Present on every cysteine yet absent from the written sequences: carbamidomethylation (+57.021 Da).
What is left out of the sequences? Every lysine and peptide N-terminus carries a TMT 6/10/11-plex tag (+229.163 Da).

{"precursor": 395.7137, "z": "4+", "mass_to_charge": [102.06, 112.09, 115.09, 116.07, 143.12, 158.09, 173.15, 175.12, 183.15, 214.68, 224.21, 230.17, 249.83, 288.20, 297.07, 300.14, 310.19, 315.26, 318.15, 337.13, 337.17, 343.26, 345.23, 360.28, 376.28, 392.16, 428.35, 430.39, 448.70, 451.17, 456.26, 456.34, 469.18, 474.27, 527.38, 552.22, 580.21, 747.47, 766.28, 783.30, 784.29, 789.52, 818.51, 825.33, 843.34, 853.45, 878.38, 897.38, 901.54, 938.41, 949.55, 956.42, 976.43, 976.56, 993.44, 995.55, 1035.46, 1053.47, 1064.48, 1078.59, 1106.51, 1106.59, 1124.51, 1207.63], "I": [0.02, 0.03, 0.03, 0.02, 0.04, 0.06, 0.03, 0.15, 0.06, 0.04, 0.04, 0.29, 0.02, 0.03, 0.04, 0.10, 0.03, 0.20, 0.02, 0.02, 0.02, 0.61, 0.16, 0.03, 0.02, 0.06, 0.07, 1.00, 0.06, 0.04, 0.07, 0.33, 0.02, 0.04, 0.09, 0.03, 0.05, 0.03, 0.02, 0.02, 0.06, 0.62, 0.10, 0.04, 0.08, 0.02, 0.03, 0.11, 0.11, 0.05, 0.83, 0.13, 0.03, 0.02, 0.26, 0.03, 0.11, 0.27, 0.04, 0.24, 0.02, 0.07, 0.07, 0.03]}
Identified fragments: 102.06 is E immonium | 112.09 is R-NH3 immonium | 158.09 is y1-NH3 | 175.12 is y1 | 230.17 is intact tag | 288.20 is y2 | 315.26 is a1 | 343.26 is b1 | 345.23 is y3 | 428.35 is a2 | 456.26 is y4-H2O | 456.34 is b2 | 474.27 is y4 | 527.38 is b3 | 580.21 is internal PIAME(+37.95) | 825.33 is y7-H2O | 843.34 is y7 | 938.41 is y8-H2O | 956.42 is y8 | 1035.46 is y9-H2O | 1053.47 is y9 | 1078.59 is a8 | 1106.51 is y10-H2O | 1106.59 is b8 | 1124.51 is y10
Best candidate: LIAPIAMEEGLR, carrying a calcium ion in place of two protons (+37.947 Da) at an undetermined site
Est. probability: 0.90
Source protein: Elongation factor Tu (tuf1, Q0K5Z9) | Residues: 365-376

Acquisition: Origin (species): Cupriavidus necator H16. Conditions of this sample: strain: H16; material: cells. The peptides come from proteins digested with trypsin. Note that the instrument was Q Exactive. Charge deconvolution was applied to those fragments whose charge was readable.